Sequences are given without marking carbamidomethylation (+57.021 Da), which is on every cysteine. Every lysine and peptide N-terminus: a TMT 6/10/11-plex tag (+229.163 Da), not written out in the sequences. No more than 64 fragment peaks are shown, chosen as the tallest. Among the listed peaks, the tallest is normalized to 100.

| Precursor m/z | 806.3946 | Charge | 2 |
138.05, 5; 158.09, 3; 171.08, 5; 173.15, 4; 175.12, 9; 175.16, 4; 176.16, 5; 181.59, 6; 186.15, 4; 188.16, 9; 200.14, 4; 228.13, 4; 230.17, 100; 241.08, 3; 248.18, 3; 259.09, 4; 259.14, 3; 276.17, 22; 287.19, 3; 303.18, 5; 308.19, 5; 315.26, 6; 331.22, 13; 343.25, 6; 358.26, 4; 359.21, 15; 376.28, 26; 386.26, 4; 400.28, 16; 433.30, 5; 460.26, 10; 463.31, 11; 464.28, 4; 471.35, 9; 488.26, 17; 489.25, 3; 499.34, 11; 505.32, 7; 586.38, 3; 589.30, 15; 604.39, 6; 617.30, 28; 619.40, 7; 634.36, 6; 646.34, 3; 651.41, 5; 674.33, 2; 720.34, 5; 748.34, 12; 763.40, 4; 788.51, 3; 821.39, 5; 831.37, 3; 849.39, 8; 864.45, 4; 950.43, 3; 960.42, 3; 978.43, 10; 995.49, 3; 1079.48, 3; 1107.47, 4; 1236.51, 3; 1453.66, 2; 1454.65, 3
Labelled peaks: 376.28 -> y1 +K, 505.32 -> y2 +E, 634.36 -> y3 +E, 763.40 -> y4 +E, 864.45 -> y5 +T, 995.49 -> y6 +M, 359.21 -> b1 +E, 488.26 -> b2 +E, 617.30 -> b3 +E, 748.34 -> b4 +M, 849.39 -> b5 +T, 978.43 -> b6 +E, 1107.47 -> b7 +E, 1236.51 -> b8 +E, 358.26 -> y1-H2O, 831.37 -> b5-H2O, 960.42 -> b6-H2O, 331.22 -> a1, 460.26 -> a2, 589.30 -> a3, 720.34 -> a4, 821.39 -> a5, 950.43 -> a6, 1079.48 -> a7, 230.17 -> cleaved tag
Best candidate: EEEMTEEEK
Match confidence: firm, 99%
Modifications: only the fixed ones
Formula: C61[13C]8H112N12[15N]2O27S
Monoisotopic mass: 1610.7751 Da
Bond coverage: 8 of 8
Order not shown by the fragments: none

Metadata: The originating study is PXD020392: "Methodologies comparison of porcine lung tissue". organism=Sus scrofa domesticus. The study compares lung proteomes of control pigs and pigs that breathed hydrogen sulfide, using this as a test case for MS2, SPS-MS3 and real-time-search MS3 acquisition of TMT-labelled peptides. All conditions are pooled in one TMT 11-plex, so each run holds a mix of control and H2S samples and differs only in acquisition method. Experimental condition: material: lung tissue; tmt mix: control and hydrogen sulfide inhalation lung samples; fraction: fraction 4. For digestion, trypsin was used. The spectra come from Orbitrap Fusion Lumos, and fragmentation was by HCD.